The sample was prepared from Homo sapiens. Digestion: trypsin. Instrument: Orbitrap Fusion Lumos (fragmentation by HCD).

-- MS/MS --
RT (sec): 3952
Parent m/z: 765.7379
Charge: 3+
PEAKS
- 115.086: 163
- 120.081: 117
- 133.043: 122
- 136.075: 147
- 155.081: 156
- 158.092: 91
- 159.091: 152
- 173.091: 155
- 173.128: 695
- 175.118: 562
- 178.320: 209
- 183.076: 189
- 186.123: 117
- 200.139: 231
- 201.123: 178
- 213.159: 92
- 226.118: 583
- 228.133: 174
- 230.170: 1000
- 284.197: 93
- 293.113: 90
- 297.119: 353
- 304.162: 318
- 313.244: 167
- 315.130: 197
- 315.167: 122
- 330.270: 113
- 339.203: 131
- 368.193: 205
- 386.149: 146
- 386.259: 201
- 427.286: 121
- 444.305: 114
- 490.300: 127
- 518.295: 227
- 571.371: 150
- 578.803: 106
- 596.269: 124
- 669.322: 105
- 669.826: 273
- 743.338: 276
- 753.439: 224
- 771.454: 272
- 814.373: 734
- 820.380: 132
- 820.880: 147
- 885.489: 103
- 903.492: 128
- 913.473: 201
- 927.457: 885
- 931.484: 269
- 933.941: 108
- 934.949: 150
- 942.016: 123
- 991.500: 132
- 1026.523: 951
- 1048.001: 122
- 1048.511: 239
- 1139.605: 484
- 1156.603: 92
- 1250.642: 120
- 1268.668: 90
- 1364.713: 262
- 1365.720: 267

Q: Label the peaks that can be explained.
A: 120.081 immonium F, 133.043 immonium C(cam), 136.075 immonium Y, 158.092 y(1)-NH3, 173.091 a(2), 175.118 y(1), 183.076 b(2)-H2O, 213.159 internal-IV, 226.118 internal-PQ, 230.170 tag ion, 284.197 internal-VIA, 293.113 internal-YE, 297.119 b(3)-H2O, 304.162 y(2), 315.130 b(3), 339.203 internal-PQI, 386.149 internal-C[+57.0215]PQ, 490.300 internal-K[+229.1629]C[+57.0215]-CO, 518.295 internal-K[+229.1629]C[+57.0215], 578.803 b(8)(2+), 596.269 y(4), 743.338 y(5), 753.439 b(5)-H2O, 771.454 b(5), 814.373 y(6), 903.492 a(6), 913.473 b(6)-H2O, 927.457 y(7), 931.484 b(6), 1026.523 y(8), 1139.605 y(9), 1156.603 b(8), 1250.642 y(10)-NH3, 1364.713 y(11), 1365.720 y(11) isotope

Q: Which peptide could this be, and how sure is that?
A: EANVK[+229.1629]C[+57.0215]PQIVIAFYEER, 99%